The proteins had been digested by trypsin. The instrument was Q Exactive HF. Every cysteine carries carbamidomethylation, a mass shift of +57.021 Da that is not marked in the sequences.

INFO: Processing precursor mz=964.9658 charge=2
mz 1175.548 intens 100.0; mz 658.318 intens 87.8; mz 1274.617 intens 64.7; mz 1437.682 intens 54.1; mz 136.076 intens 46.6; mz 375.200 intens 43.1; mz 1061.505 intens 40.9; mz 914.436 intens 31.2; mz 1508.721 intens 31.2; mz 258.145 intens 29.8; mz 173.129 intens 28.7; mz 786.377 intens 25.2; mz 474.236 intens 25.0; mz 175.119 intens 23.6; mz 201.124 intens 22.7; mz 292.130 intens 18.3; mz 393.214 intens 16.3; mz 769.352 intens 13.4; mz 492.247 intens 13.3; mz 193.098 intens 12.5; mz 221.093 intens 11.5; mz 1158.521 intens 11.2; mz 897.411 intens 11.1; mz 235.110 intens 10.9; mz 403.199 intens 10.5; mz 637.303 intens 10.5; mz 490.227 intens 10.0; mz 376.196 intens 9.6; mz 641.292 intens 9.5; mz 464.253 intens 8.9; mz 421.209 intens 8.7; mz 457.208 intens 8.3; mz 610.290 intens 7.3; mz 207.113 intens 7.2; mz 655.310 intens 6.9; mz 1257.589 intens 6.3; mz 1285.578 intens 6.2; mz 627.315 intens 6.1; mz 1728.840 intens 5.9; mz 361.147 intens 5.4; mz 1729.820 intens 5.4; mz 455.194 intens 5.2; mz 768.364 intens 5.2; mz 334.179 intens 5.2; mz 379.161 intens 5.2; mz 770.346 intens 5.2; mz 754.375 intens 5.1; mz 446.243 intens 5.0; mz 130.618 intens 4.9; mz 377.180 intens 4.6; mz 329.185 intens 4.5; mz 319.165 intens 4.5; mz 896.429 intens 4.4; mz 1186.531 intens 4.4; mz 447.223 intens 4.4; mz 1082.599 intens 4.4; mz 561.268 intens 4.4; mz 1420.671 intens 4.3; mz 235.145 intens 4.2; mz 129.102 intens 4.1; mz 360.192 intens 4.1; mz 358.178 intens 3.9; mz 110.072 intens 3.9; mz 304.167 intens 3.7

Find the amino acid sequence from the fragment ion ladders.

The precursor is at m/z 964.9658, its charge is 2+, and its neutral mass is 1927.917 Da.

y series (read from the C-terminus; start 19.018, water plus a proton):
y1 175.119: +156.101 = R
y3 375.200: +200.081 = a gap that could be A + E
y4 490.227: +115.027 = D
y5 561.268: +71.041 = A
y6 658.318: +97.050 = P
y7 786.377: +128.059 = Q
y8 914.436: +128.059 = Q
y9 1061.505: +147.069 = F
y10 1175.548: +114.043 = N
y11 1274.617: +99.069 = V
y12 1437.682: +163.065 = Y
y13 1508.721: +71.039 = A
MH+ minus the last y ion: 420.20 = residues not identified by this step

b series, read from the N-terminus, starting from a proton (1.007):
b2 201.124: +200.117 = a gap that could be L/I + S, or T + V
b3 258.145: +57.021 = G
b4 421.209: +163.064 = Y
b5 492.247: +71.038 = A
b6 655.310: +163.063 = Y
b7 754.375: +99.065 = V

Result: [200.117 Da]GYAYVNFQQPAD[200.081 Da]R, incomplete where a mass is shown.

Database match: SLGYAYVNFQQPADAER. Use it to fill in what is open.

- SL: calculated 200.116, observed 200.117
- AE: calculated 200.080, observed 200.081
Total: 1927.906 Da calculated, 1927.917 Da from the precursor.

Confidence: 99%
Assignments:
* 175.119 = y1 +R
* 375.200 = y3 +AE
* 490.227 = y4 +D
* 561.268 = y5 +A
* 658.318 = y6 +P
* 786.377 = y7 +Q
* 914.436 = y8 +Q
* 1061.505 = y9 +F
* 1175.548 = y10 +N
* 1274.617 = y11 +V
* 1437.682 = y12 +Y
* 1508.721 = y13 +A
* 201.124 = b2 +SL
* 258.145 = b3 +G
* 421.209 = b4 +Y
* 492.247 = b5 +A
* 655.310 = b6 +Y
* 754.375 = b7 +V
* 641.292 = y6-NH3
* 768.364 = y7-H2O
* 769.352 = y7-NH3
* 896.429 = y8-H2O
* 897.411 = y8-NH3
* 1158.521 = y10-NH3
* 1257.589 = y11-NH3
* 403.199 = b4-H2O
* 474.236 = b5-H2O
* 637.303 = b6-H2O
* 173.129 = a2
* 393.214 = a4
* 464.253 = a5
* 627.315 = a6
* 193.098 = internal GY-CO
* 207.113 = internal YA-CO
* 221.093 = internal GY
* 235.110 = internal YA
* 292.130 = internal GYA
* 334.179 = internal LGY
* 377.180 = internal YVN
* 455.194 = internal GYAY
* 136.076 = Y immonium